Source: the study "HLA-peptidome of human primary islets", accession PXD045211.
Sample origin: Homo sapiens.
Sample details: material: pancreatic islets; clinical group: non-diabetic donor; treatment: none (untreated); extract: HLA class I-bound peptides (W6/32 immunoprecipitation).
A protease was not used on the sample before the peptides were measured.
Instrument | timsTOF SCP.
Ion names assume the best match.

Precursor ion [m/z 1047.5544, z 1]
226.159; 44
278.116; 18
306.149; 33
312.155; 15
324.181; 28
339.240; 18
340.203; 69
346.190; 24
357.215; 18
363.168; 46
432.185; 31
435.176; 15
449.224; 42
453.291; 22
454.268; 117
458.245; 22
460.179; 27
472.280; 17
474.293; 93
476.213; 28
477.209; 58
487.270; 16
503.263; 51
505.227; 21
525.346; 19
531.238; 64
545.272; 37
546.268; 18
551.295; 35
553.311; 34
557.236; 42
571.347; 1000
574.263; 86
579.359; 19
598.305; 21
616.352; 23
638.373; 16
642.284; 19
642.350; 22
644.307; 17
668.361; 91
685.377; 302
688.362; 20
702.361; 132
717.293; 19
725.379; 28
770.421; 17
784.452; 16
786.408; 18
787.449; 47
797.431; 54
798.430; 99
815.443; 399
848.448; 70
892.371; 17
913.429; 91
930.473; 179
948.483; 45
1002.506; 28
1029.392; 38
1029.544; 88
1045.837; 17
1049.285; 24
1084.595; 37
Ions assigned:
m/z 474.293: y4
m/z 571.347: y5
m/z 685.377: y6
m/z 848.448: y7
m/z 363.168: b3
m/z 477.209: b4
m/z 574.263: b5
m/z 702.361: b6
m/z 815.443: b7
m/z 930.473: b8
m/z 668.361: y6-NH3
m/z 460.179: b4-NH3
m/z 557.236: b5-NH3
m/z 797.431: b7-H2O
m/z 798.430: b7-NH3
m/z 913.429: b8-NH3
m/z 546.268: a5
m/z 787.449: a7
m/z 1029.544: parent-H2O
m/z 226.159: int(PK)
m/z 278.116: int(YN)
m/z 339.240: int(PKL)
m/z 340.203: int(NPK)
m/z 357.215: int(KLD)
m/z 454.268: int(PKLD)
m/z 503.263: int(YNPK)
ID: AQYNPKLDV - almost certain
Modified residues: none; Elemental formula: C47H74N12O15; Matched intensity: 77%; Observed mass: 1046.547 Da